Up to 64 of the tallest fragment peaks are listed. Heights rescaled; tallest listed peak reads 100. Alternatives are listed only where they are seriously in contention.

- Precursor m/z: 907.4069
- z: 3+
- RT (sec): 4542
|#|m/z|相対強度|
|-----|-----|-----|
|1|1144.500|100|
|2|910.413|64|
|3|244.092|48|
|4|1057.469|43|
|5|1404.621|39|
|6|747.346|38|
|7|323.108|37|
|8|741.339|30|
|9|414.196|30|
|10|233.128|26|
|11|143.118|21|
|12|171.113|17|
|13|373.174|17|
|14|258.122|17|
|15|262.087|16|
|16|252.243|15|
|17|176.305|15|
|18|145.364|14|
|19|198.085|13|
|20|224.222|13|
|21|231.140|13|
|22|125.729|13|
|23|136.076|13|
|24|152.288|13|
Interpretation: VAQDPTEVTNM(+15.99)NPYSFYDELQDK
Conf.: fairly high
Not ruled out: nothing close
PTMs: oxidation on M11
Chemical formula: C118H174N28O44S
Calculated monoisotopic mass: 2719.1959 Da
Intensity explained: 69%
Bonds covered: 8 of 22
Protein: Male fertility factor kl5 (kl-5, Q5LJN5)
Position in protein: 1026-1048
Precursor neutral mass: 2719.199 Da
Explained peaks:
136.076  imm Y
143.118  a2
171.113  b2
244.092  internal QD
373.174  y3-NH3
414.196  b4
741.339  b7
747.346  y6
910.413  y7
1057.469  y8
1144.500  y9
1404.621  y11

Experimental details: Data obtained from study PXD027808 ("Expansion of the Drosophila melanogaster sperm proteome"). The origin of the sample is Drosophila melanogaster. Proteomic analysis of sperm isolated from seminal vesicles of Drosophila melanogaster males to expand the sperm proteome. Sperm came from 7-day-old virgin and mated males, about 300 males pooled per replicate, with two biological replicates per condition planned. Sample details: strain: w1118; material: sperm from seminal vesicles; time: 7 days old; medium: cornmeal medium. The enzyme used for digestion was trypsin. The experiment used Q Exactive as its mass spectrometer.